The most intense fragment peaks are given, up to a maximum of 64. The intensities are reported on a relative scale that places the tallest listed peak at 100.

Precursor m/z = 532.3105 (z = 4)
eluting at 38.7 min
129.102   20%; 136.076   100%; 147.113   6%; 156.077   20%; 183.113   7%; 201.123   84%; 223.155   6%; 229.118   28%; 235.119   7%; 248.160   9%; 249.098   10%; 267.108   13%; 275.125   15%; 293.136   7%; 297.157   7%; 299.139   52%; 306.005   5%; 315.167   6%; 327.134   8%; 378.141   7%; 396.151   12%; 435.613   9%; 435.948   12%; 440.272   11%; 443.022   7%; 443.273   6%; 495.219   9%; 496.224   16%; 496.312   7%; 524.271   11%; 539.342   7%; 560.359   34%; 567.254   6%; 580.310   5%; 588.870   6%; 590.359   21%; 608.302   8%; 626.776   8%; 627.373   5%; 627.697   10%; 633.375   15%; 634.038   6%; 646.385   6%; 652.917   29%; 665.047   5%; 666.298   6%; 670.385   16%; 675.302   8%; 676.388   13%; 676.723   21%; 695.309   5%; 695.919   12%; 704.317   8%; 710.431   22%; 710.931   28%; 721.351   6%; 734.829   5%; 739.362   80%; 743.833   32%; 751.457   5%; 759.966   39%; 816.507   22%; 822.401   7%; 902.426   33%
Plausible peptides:
  VEEHIVDGKPRTLLVHRK	99%
Modified residues: none; Elemental formula: C94H160N30O26; Theoretical neutral mass: 2125.2120 Da; Precursor error: +0.4 ppm; Intensity explained: 46%; Cleavages seen: 11 of 17; Source protein: RNA-splicing ligase RtcB homolog (LOC113508025, A0A7E5X325); Location: 359-376; Taxon: Trichoplusia ni; Precursor neutral mass: 2125.213 Da; Order not shown by the fragments: G8-K9, P10-L14, H16-R17
Fragment annotation:
129.102   20% [y1-H2O]; 136.076   100% [?]; 147.113   6% [y1]; 156.077   20% [?]; 183.113   7% [?]; 201.123   84% [a2]; 223.155   6% [?]; 229.118   28% [b2]; 235.119   7% [?]; 248.160   9% [?]; 249.098   10% [?]; 267.108   13% [?]; 275.125   15% [?]; 293.136   7% [?]; 297.157   7% [?]; 299.139   52% [?]; 306.005   5% [?]; 315.167   6% [?]; 327.134   8% [?]; 378.141   7% [int. EEH-H2O]; 396.151   12% [int. EEH]; 435.613   9% [y11+++]; 435.948   12% [y11+++ isotope]; 440.272   11% [y3]; 443.022   7% [y15++++]; 443.273   6% [y15++++ isotope]; 495.219   9% [b4]; 496.224   16% [?]; 496.312   7% [?]; 524.271   11% [?]; 539.342   7% [y4]; 560.359   34% [y9++]; 567.254   6% [?]; 580.310   5% [a5]; 588.870   6% [?]; 590.359   21% [y15+++]; 608.302   8% [b5]; 626.776   8% [?]; 627.373   5% [?]; 627.697   10% [?]; 633.375   15% [y16+++]; 634.038   6% [?]; 646.385   6% [?]; 652.917   29% [y11++]; 665.047   5% [?]; 666.298   6% [?]; 670.385   16% [?]; 675.302   8% [?]; 676.388   13% [y17+++]; 676.723   21% [y17+++ isotope]; 695.309   5% [?]; 695.919   12% [?]; 704.317   8% [?]; 710.431   22% [y12++]; 710.931   28% [y12++ isotope]; 721.351   6% [?]; 734.829   5% [?]; 739.362   80% [?]; 743.833   32% [?]; 751.457   5% [y13-NH3++]; 759.966   39% [y13++]; 816.507   22% [y14++]; 822.401   7% [b7]; 902.426   33% [?]

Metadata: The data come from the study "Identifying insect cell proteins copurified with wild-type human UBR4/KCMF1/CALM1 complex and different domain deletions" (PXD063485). Material from Trichoplusia ni was analysed. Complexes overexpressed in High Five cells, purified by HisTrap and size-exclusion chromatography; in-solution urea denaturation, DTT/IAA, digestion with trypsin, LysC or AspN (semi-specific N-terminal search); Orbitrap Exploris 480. The sample: strain: High Five cells; material: purified recombinant human UBR4/KCMF1/CALM1 complex with copurified insect proteins; extract: HisTrap affinity and size-exclusion purification. Digestion was done with trypsin. Spectra were acquired by HCD fragmentation; the instrument was Orbitrap Exploris 480.